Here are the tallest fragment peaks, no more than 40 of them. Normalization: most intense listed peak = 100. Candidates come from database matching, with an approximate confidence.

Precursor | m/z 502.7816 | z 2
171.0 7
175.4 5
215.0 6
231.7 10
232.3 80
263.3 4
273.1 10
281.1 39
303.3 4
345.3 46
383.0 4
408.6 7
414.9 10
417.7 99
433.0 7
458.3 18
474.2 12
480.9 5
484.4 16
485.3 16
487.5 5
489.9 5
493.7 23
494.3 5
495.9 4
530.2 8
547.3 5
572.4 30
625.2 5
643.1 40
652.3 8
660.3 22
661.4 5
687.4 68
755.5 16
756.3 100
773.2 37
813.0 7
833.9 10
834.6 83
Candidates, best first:
  GLFDNLLGR - 99%
PTMs: none | Chemical formula: C45H73N13O13 | Calculated monoisotopic mass: 1003.5451 Da | Precursor mass error: +3.5 ppm | Order taken from the database: none
Interpreted peaks:
171.0 7 b2
175.4 5 y1
215.0 6 y2-17
231.7 10 ?
232.3 80 y2
263.3 4 ?
273.1 10 ?
281.1 39 ?
303.3 4 ?
345.3 46 y3
383.0 4 ?
408.6 7 ?
414.9 10 ?
417.7 99 y7^2
433.0 7 b4
458.3 18 y4
474.2 12 y8^2
480.9 5 ?
484.4 16 ?
485.3 16 ?
487.5 5 ?
489.9 5 ?
493.7 23 parent-18^2
494.3 5 ?
495.9 4 ?
530.2 8 b5-17
547.3 5 b5
572.4 30 y5
625.2 5 ?
643.1 40 ?
652.3 8 ?
660.3 22 b6
661.4 5 b6 13C
687.4 68 y6
755.5 16 b7-18
756.3 100 ?
773.2 37 b7
813.0 7 ?
833.9 10 ?
834.6 83 y7

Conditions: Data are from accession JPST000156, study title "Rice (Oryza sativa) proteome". The specimen is from Oryza sativa. Recorded for this sample: material: undifferentiated cultured cells; extract: tryptic digest; fraction: IEF fraction 4. Protein cleavage by trypsin. Analysis was carried out on LTQ Orbitrap. Low-resolution MS/MS; allow 0.5 m/z on fragment masses.